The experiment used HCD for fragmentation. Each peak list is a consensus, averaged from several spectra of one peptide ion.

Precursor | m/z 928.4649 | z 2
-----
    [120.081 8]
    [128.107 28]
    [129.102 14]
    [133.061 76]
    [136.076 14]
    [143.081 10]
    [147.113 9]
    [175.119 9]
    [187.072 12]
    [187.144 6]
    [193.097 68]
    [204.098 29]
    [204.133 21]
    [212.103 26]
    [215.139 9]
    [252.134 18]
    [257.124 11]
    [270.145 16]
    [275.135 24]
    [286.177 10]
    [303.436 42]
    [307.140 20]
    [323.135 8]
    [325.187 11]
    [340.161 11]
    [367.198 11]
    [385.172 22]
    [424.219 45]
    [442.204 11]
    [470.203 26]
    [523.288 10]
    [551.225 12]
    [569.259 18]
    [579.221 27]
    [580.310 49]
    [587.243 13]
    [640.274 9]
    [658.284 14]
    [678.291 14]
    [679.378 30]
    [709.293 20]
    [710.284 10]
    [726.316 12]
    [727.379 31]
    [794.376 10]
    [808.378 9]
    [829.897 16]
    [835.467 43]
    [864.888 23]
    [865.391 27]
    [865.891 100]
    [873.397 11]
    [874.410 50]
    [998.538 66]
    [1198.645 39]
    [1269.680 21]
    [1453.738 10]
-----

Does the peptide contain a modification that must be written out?
Modified: yes (carboxymethylation on W4).

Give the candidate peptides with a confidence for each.
1. INDW(cm)ASIYGVVGVGYGK - confident, 99%

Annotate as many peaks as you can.
129.10 [y1-H2O] | 136.08 [immonium Y] | 147.11 [y1] | 204.13 [y2] | 367.20 [y3] | 424.22 [y4] | 523.29 [y5] | 580.31 [y6] | 587.24 [b4] | 640.27 [b5-H2O] | 658.28 [b5] | 679.38 [y7] | 835.47 [y9] | 998.54 [y10] | 1198.65 [y12] | 1269.68 [y13]

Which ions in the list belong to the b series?
b4 and b5.

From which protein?
Outer membrane protein X (ompX, P0A917), residues 96 to 112.